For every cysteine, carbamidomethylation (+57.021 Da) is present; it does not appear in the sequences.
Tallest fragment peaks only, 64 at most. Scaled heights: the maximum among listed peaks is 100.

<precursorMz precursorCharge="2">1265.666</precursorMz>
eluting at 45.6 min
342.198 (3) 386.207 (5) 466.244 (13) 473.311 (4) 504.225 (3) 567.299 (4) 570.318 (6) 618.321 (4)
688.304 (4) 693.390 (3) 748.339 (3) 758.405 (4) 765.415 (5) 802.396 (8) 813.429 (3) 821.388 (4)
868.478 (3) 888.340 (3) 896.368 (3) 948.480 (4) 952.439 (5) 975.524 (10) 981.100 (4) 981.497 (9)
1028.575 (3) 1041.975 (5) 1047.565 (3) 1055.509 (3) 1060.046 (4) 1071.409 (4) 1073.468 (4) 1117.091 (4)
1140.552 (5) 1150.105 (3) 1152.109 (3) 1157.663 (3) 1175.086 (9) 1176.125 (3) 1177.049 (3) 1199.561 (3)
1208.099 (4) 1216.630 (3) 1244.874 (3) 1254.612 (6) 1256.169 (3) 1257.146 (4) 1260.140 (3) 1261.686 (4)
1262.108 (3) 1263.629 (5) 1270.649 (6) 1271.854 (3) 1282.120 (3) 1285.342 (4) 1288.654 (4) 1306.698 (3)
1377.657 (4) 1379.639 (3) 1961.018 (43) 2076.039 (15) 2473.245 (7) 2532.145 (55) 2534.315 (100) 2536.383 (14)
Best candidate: VEIIDPQADKDLFAPLIADYQR
Conf.: 90%
Modifications: none; Chemical formula: C115H180N28O36; Theoretical neutral mass: 2529.3115 Da; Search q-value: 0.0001; Source protein: NADP-dependent malic enzyme (CCNA_02704, A0A0H3CCV7); Location: 493-514; Neutral mass: 2529.317 Da
Annotated peaks: 466.24: y3; 975.52: y8; 1306.70: y11; 1961.02: y17; 2076.04: y18; 342.20: b3; 570.32: b5; 981.50: b9; 1257.15: precursor-17^2

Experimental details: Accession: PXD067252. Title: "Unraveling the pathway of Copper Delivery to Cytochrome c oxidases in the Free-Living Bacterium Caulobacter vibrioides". The biological material was derived from Caulobacter vibrioides NA1000. Recorded for this sample: strain: NA1000; material: whole cells. Peptides were generated by digestion with trypsin. Mass spectrometer: timsTOF Pro.